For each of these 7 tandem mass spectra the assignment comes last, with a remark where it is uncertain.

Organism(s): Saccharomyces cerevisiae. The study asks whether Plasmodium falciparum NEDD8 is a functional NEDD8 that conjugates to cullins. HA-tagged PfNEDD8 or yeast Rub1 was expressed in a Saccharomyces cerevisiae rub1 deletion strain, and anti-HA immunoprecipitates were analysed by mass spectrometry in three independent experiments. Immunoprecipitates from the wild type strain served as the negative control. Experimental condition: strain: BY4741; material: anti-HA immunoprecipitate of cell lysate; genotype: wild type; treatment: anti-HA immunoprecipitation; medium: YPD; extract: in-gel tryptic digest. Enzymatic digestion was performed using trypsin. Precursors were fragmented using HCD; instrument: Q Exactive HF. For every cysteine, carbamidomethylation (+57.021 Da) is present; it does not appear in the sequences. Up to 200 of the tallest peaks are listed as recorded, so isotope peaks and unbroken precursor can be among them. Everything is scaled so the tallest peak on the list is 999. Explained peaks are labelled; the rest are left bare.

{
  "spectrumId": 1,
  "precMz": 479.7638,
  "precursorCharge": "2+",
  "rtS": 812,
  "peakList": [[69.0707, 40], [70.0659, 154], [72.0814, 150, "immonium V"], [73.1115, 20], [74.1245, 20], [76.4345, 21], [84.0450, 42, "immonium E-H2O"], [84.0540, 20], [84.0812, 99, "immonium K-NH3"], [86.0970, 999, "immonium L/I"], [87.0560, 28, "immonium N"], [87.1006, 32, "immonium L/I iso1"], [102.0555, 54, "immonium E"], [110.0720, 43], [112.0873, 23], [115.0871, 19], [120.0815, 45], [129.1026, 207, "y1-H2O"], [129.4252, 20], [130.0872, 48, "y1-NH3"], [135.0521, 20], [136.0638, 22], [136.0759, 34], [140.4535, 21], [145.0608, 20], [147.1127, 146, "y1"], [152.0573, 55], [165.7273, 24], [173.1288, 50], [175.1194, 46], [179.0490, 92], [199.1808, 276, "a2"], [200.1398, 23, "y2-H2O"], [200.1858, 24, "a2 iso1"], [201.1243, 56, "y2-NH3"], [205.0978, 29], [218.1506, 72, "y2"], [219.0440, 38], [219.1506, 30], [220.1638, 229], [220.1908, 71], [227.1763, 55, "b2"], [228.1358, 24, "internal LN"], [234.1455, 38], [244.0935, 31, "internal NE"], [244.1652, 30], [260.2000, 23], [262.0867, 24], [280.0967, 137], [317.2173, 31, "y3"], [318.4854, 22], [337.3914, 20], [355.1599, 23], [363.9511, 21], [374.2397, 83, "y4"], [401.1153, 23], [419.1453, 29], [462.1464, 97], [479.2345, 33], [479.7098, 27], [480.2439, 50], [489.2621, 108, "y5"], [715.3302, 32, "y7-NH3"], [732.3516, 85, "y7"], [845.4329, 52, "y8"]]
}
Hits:
1) ILNEN[Deamidated]GVAK - 0.98
Cleavages seen: 7 of 8

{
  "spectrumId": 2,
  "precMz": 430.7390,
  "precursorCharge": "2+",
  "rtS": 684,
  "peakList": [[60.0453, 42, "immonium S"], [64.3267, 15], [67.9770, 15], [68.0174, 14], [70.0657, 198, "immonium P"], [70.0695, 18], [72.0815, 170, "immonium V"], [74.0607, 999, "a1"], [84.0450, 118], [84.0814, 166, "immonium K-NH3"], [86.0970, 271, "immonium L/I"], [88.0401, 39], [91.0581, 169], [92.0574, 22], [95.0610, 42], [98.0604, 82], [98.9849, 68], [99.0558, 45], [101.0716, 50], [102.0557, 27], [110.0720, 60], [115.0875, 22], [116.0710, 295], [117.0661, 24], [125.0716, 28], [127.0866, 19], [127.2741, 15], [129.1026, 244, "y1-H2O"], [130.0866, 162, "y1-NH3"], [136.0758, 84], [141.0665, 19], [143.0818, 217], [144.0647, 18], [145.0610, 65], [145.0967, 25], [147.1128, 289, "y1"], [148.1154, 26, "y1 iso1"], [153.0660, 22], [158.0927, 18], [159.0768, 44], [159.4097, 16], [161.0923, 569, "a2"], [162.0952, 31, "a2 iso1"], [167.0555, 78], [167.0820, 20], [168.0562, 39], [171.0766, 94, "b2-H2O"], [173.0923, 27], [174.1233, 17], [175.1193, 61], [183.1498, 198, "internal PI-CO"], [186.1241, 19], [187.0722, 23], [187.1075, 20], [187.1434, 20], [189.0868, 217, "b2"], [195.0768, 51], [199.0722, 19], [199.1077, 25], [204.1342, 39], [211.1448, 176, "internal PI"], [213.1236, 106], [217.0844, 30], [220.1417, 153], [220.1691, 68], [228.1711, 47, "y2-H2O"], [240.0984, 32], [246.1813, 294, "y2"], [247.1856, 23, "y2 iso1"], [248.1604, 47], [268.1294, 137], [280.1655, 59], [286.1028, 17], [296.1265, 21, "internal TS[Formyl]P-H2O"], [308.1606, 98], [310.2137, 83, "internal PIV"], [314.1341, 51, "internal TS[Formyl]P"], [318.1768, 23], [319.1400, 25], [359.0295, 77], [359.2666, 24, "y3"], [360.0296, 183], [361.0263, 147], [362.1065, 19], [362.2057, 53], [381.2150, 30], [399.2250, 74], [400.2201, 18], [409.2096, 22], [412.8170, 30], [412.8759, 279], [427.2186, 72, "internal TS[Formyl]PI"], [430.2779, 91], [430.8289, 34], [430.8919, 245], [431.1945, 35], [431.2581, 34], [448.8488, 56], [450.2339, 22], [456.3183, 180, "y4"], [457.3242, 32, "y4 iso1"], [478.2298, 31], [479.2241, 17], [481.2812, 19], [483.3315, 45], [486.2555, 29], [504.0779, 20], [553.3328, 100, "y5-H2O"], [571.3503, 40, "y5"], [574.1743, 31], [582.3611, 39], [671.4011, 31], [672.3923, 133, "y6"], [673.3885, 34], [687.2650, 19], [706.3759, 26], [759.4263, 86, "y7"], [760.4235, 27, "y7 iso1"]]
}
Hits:
1) TSTS[Formyl]PIVK - 0.90
Cleavages seen: 7 of 7

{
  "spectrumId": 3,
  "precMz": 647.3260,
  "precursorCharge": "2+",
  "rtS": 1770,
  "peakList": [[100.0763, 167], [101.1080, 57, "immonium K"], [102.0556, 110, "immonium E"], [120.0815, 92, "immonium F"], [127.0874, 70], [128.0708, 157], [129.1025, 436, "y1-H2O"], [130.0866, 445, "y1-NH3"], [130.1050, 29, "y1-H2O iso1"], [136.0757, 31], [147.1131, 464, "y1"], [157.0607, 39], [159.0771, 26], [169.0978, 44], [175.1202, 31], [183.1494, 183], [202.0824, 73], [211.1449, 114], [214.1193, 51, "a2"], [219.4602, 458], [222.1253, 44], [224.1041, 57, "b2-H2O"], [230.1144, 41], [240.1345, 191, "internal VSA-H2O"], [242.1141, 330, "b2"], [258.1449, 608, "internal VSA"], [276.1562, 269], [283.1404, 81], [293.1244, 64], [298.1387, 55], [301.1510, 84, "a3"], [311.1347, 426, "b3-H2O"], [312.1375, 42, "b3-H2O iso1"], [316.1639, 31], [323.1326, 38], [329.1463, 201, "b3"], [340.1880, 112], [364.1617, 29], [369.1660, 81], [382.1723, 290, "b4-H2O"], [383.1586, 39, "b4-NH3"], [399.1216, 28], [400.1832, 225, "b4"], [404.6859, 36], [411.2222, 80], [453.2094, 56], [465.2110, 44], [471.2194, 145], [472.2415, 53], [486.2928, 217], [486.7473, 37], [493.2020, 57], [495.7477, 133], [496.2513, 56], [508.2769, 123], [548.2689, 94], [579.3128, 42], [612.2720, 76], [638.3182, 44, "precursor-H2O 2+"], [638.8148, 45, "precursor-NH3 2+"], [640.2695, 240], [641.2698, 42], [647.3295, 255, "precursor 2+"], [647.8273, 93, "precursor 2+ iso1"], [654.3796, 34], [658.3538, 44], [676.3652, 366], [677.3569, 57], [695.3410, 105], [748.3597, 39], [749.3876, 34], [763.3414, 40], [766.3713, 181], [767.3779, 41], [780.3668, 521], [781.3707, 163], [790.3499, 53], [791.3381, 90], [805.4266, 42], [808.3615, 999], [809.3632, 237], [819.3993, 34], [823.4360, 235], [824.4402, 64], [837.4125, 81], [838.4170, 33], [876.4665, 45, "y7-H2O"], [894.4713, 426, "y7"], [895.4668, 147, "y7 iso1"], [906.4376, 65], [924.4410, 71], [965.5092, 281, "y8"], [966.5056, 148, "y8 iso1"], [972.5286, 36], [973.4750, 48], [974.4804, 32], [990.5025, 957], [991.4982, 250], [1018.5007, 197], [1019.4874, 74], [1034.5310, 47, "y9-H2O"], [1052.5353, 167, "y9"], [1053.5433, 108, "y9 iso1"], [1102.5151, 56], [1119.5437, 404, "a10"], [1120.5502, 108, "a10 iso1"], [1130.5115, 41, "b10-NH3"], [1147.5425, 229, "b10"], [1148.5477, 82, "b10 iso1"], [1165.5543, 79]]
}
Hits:
1) [Formyl]-NVSAEIFVVCK - 0.25

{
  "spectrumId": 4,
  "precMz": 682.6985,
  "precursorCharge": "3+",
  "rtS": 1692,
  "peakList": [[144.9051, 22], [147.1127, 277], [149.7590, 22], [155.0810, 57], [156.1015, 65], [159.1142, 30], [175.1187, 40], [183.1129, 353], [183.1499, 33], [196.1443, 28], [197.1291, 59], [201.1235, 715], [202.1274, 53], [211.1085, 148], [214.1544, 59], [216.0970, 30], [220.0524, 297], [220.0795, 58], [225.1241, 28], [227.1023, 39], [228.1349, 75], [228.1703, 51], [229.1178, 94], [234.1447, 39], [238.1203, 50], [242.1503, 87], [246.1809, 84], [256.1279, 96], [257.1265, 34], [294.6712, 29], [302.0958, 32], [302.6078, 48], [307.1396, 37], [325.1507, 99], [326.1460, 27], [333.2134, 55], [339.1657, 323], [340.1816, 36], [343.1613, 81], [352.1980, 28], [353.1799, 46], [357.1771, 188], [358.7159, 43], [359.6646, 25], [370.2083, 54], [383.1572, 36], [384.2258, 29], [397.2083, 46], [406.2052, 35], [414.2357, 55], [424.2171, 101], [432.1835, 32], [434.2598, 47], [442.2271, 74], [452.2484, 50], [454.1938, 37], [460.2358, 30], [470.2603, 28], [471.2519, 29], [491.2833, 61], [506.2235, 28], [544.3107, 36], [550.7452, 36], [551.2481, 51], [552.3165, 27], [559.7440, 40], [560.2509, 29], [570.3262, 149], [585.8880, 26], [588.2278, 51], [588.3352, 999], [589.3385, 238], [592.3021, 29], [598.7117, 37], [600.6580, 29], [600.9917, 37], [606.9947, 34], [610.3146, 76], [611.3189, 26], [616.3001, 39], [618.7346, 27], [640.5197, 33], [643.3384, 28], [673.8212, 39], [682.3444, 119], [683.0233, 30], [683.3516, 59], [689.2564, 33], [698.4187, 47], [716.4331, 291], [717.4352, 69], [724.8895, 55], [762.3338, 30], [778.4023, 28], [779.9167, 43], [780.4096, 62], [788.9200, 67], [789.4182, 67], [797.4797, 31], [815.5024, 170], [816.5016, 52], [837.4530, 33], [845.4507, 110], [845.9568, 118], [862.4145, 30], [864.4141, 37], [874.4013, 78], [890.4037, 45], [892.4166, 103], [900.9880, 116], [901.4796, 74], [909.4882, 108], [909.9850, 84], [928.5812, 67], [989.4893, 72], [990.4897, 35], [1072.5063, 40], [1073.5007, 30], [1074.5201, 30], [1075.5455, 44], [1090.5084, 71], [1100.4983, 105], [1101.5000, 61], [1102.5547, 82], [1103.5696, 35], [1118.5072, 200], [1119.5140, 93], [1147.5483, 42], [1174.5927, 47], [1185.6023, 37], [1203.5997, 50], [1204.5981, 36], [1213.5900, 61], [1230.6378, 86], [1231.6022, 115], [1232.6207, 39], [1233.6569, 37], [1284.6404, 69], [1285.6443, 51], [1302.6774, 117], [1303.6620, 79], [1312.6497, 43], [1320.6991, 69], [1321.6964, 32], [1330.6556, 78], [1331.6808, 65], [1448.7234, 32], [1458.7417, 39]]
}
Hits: no confident match

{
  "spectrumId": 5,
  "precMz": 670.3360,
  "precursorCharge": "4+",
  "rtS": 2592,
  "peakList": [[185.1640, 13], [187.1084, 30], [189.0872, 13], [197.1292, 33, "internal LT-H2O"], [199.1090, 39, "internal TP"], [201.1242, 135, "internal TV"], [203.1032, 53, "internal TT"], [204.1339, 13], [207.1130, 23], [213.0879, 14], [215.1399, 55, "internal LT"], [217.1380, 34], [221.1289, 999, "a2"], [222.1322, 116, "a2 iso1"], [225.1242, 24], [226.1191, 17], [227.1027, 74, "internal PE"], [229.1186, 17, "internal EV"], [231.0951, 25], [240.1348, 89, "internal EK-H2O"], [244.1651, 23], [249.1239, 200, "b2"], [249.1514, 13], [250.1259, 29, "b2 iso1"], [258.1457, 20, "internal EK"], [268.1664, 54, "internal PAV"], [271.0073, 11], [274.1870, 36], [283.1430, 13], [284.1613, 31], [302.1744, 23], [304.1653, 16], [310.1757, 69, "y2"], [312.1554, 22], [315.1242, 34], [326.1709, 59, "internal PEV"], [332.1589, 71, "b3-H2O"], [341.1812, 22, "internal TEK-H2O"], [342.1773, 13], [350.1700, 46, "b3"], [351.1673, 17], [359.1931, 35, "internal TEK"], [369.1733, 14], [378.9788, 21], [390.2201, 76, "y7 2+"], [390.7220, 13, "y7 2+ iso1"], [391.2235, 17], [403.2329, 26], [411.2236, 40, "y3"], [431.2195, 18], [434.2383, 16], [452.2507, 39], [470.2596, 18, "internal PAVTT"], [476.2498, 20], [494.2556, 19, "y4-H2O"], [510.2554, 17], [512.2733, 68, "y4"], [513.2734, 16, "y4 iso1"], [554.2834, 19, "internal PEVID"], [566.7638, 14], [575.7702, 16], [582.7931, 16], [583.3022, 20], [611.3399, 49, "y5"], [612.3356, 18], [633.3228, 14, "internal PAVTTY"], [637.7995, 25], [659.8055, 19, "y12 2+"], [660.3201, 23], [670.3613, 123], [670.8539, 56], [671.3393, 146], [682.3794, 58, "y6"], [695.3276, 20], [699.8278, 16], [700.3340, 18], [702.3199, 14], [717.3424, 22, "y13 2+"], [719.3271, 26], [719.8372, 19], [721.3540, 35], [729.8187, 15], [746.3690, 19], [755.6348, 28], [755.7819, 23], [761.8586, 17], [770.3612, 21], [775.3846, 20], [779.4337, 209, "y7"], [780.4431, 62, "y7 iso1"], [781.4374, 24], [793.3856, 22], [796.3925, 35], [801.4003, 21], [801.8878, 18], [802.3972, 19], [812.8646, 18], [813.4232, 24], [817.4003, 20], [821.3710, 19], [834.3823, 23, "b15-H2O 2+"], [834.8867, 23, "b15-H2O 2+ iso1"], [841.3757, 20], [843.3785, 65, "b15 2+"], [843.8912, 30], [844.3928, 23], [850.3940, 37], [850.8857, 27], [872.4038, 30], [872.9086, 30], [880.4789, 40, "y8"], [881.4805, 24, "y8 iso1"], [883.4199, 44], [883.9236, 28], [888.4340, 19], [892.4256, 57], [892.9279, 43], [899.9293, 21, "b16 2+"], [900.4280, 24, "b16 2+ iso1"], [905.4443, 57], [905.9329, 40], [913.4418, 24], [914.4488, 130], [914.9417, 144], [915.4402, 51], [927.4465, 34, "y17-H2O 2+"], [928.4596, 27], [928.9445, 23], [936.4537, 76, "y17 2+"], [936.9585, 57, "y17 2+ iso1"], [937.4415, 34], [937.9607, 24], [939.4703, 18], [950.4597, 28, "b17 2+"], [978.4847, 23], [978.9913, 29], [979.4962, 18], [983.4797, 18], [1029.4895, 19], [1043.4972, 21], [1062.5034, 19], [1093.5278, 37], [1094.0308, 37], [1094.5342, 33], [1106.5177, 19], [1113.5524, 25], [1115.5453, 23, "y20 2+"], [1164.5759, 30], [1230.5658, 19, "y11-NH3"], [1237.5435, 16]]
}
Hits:
1) TFTVTEKPEVIDASELTPAVTTYK and a potassium ion in place of a proton (+37.956 Da), position not fixed by the fragments - 0.90

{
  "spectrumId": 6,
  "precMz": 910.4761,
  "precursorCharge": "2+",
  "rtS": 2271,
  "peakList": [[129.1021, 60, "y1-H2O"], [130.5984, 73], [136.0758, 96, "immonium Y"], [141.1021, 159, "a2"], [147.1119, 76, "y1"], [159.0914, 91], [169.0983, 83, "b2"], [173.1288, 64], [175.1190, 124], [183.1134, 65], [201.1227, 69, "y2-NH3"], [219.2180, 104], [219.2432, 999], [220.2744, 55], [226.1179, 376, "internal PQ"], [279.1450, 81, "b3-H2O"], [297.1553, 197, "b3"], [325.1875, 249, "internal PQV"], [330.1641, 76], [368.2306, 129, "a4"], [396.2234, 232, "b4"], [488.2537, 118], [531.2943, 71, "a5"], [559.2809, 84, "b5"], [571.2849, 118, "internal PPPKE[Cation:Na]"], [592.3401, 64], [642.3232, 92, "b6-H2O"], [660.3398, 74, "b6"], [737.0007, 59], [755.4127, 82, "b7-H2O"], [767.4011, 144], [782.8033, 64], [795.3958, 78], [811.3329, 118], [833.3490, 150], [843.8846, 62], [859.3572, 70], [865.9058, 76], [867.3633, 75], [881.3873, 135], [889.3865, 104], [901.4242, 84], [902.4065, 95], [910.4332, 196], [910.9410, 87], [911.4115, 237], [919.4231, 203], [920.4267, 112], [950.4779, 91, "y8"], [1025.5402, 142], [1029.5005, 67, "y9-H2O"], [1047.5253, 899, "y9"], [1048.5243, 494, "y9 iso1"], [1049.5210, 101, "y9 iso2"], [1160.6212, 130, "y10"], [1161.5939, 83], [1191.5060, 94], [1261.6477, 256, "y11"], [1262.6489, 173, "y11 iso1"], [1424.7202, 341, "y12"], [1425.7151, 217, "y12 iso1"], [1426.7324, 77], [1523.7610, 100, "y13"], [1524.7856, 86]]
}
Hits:
1) APQVYTIPPPKEQMAK with a sodium ion in place of a proton (+21.982 Da); the site is not settled - 0.90

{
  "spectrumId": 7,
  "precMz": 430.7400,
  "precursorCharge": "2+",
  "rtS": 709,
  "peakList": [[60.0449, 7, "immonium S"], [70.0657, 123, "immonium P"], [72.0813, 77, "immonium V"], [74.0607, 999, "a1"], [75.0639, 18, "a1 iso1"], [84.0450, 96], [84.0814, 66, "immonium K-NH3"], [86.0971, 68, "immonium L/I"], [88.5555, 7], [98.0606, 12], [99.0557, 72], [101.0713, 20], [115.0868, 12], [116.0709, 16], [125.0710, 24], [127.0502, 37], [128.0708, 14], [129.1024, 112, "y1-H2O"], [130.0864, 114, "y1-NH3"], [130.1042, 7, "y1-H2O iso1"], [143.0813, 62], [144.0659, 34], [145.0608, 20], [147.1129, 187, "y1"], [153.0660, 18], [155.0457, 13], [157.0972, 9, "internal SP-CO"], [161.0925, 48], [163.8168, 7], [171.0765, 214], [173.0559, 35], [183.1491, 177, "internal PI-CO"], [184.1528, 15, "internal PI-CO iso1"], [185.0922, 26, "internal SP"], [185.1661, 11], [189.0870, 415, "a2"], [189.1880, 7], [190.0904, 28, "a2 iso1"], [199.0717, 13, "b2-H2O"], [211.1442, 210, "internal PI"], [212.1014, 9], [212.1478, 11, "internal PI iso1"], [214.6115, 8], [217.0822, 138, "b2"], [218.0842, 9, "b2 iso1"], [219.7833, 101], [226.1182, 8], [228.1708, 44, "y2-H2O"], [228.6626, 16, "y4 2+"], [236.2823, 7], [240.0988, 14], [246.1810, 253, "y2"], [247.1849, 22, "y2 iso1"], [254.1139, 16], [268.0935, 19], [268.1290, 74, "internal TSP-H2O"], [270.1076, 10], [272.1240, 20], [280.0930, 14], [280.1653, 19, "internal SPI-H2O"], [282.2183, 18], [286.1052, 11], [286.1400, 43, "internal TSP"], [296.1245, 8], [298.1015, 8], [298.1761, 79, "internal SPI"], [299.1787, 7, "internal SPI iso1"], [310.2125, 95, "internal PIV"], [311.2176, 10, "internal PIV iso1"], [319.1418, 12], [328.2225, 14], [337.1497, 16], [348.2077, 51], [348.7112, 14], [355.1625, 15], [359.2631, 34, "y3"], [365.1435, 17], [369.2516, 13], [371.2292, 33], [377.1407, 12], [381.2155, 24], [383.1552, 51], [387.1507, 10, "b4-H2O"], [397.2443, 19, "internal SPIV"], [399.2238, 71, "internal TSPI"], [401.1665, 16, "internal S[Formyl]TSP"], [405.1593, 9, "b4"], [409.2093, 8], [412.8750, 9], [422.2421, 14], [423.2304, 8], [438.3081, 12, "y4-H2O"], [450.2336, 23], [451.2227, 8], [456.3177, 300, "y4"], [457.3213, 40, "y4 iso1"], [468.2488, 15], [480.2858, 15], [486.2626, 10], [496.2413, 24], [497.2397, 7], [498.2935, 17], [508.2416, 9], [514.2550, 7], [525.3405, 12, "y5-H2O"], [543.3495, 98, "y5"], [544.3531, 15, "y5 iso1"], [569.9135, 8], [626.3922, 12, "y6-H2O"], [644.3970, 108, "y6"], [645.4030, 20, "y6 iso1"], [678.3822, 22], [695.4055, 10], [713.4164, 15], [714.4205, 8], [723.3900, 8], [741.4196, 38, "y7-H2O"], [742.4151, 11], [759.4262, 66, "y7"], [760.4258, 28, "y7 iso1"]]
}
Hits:
1) TS[Formyl]TSPIVK - 0.75
2) [Formyl]-TSTSPIVK - 0.10